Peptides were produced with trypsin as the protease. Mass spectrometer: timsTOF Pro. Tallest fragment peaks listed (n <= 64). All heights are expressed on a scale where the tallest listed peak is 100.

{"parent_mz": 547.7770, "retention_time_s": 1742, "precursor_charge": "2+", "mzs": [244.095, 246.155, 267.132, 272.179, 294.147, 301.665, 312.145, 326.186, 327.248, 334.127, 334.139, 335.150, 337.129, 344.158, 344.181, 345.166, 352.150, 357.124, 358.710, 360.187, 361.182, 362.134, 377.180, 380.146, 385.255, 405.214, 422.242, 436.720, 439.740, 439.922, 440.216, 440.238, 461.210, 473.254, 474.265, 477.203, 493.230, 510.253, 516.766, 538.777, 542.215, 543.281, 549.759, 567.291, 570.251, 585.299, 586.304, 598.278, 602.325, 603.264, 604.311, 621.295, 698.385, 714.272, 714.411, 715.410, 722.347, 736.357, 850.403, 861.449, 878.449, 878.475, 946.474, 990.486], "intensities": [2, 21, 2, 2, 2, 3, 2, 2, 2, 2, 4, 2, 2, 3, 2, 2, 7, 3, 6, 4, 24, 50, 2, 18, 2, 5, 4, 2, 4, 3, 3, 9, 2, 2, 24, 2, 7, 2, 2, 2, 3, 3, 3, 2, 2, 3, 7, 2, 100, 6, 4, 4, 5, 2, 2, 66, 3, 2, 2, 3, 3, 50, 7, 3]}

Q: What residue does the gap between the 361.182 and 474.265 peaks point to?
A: The peaks are 113.083 apart, matching leucine or isoleucine (L/I) with residue mass 113.084.

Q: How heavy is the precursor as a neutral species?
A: Subtract 1.00728 from the m/z and multiply the result by 2: 1093.539 Da.

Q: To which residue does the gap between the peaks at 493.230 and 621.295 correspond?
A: The separation is 128.065, consistent with glutamine (Q) at residue mass 128.059.

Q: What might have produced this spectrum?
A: DTYLQIN(deam)AR [0.99]

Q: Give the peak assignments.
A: 602.33 is y5+, 715.41 is y6+, 362.13 is b3-H2O+, 878.48 is y7+, 361.18 is y3+, 474.27 is y4+, 246.16 is y2+, 380.15 is b3+, 493.23 is b4+, 352.15 is a3+, 698.39 is y6-NH3+, 405.21 is int YLQ, 621.30 is b5+, 439.74 is y7++, 301.67 is y5++, 344.16 is y3-NH3+, 585.30 is y5-NH3+, 861.45 is y7-NH3+, 538.78 is precursor-H2O++

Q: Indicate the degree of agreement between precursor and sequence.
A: The theoretical m/z is 547.7775, which gives an error of -0.9 ppm.

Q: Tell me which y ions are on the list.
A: y2, y3, y4, y5, y6 and y7.

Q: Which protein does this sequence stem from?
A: TonB-dependent receptor (CCNA_00210, A0A0H3C4Q2), residues 758 to 766.